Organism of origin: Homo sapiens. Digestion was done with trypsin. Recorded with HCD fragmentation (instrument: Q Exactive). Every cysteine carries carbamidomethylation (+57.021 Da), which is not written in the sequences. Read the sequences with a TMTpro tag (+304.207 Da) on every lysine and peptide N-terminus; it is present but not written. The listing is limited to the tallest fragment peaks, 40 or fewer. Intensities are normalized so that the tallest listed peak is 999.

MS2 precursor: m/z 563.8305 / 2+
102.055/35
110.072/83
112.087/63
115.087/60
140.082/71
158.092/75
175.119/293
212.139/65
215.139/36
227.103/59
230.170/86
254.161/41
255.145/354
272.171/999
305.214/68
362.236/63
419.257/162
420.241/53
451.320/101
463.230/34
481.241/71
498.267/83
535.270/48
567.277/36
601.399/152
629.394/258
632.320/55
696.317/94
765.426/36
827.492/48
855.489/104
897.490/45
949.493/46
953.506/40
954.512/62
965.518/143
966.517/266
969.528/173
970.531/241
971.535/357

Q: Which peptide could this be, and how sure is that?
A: GGPLPEPR 0.98

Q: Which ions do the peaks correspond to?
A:
m/z 102.055: imm(E)
m/z 112.087: imm(R-NH3)
m/z 158.092: y1-NH3
m/z 175.119: y1
m/z 227.103: internal PE
m/z 254.161: y2-H2O
m/z 255.145: y2-NH3
m/z 272.171: y2
m/z 305.214: cleaved tag
m/z 362.236: b1
m/z 419.257: b2
m/z 481.241: y4-NH3
m/z 498.267: y4
m/z 601.399: a4
m/z 629.394: b4
m/z 765.426: y7
m/z 827.492: a6
m/z 855.489: b6

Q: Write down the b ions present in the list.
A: b1, b2, b4 and b6.

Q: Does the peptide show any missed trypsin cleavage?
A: Missed sites: 0.

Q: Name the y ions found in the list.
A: y1, y2, y4 and y7.